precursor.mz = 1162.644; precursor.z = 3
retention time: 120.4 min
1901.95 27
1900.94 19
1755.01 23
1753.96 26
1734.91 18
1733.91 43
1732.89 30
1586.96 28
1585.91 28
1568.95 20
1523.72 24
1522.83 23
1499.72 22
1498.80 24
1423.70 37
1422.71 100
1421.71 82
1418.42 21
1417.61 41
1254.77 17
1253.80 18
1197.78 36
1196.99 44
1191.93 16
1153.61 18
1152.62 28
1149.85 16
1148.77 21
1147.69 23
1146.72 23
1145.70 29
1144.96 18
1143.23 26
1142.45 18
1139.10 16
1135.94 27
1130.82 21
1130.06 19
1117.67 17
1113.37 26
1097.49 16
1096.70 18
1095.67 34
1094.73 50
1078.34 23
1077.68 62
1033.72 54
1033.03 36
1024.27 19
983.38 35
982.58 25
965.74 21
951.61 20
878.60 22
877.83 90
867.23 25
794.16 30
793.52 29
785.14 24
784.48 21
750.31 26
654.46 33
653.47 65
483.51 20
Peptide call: [TMTpro]-IK[TMTpro]DEPPPLSPAPLTPATPSSLDPFFSR - 90%
Chemical formula: C149[13C]14H255N33[15N]4O46
Calculated monoisotopic mass: 3484.9103 Da
Intensity explained: 54%
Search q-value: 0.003
Protein: E3 ubiquitin-protein ligase HUWE1 (HUWE1, Q7Z6Z7)
Protein's organism: Homo sapiens
Peptide ends: one end was not made by the enzyme
Ions assigned: [(483.51, "b3²⁺"), (653.47, "y5"), (654.46, "y5 13C"), (750.31, "y6-H2O or b8²⁺"), (793.52, "b9²⁺"), (867.23, "y16²⁺"), (877.83, "b11²⁺"), (965.74, "b3"), (982.58, "b13²⁺"), (1024.27, "b14-H2O²⁺"), (1033.03, "b14²⁺"), (1077.68, "b4-NH3"), (1094.73, "b4"), (1095.67, "b4 13C"), (1139.10, "y22-H2O²⁺"), (1152.62, "y10"), (1153.61, "y10 13C"), (1196.99, "y23²⁺"), (1417.61, "b22²⁺"), (1421.71, "y13"), (1498.80, "b8"), (1499.72, "b8 13C"), (1522.83, "y14"), (1523.72, "y14 13C"), (1568.95, "b9-NH3"), (1585.91, "b9"), (1586.96, "b9 13C"), (1732.89, "y16"), (1753.96, "b11"), (1755.01, "b11 13C"), (1900.94, "y18")]

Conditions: The sample material stems from Homo sapiens. Sample details: strain: HEK293T; material: cultured cells; extract: AHA-labelled newly synthesized proteins, streptavidin enrichment. Proteolytic enzyme: trypsin. Measured on Orbitrap Fusion Lumos (CID). Expect fragment mass errors of up to 0.5 m/z.